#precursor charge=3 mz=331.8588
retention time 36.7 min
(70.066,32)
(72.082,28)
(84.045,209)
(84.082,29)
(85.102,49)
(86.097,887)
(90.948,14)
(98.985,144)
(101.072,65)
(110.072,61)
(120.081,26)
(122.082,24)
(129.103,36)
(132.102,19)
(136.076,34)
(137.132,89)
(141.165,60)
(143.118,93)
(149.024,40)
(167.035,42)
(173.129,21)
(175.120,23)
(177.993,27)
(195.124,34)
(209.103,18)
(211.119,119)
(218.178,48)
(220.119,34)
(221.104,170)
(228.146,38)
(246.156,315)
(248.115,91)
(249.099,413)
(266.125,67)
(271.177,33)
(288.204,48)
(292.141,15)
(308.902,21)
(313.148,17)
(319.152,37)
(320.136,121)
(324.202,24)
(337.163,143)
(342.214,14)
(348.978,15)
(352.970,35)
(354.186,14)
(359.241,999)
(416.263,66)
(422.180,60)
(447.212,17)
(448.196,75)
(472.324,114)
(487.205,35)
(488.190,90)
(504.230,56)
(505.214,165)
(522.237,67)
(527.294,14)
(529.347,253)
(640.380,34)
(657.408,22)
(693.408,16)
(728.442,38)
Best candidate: QHAQGIARL - confident
Formula: C42H72N16O12 | Matched intensity: 68% | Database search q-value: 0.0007 | Protein: Melanocyte-stimulating hormone receptor (MC1R, Q01726) | Location: 216-224 | Protein's organism: Homo sapiens | Order taken from the database: Q1-H2
Peak identities: 84.045 imm Q-NH3, 86.097 imm L/I, 101.072 a(1), 110.072 imm H, 132.102 y(1), 209.103 internal-HA, 228.146 internal-AR, 248.115 b(2)-H2O, 249.099 b(2)-NH3, 266.125 b(2), 271.177 y(2)-NH3, 288.204 y(2), 319.152 b(3)-H2O, 320.136 b(3)-NH3, 337.163 b(3), 342.214 y(3)-NH3, 359.241 y(3), 447.212 b(4)-H2O, 448.196 b(4)-NH3, 472.324 y(4), 504.230 b(5)-H2O, 505.214 b(5)-NH3, 522.237 b(5), 529.347 y(5), 640.380 y(6)-NH3, 657.408 y(6), 728.442 y(7)

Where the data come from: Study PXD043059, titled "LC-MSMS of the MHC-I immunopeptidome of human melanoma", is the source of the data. Organism(s): Homo sapiens. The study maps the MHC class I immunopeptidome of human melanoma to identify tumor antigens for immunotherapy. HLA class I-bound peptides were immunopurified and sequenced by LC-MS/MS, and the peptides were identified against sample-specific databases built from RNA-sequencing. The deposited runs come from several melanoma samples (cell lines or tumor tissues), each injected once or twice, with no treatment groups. Prep note: protease digestion skipped. Acquired on orbitrap.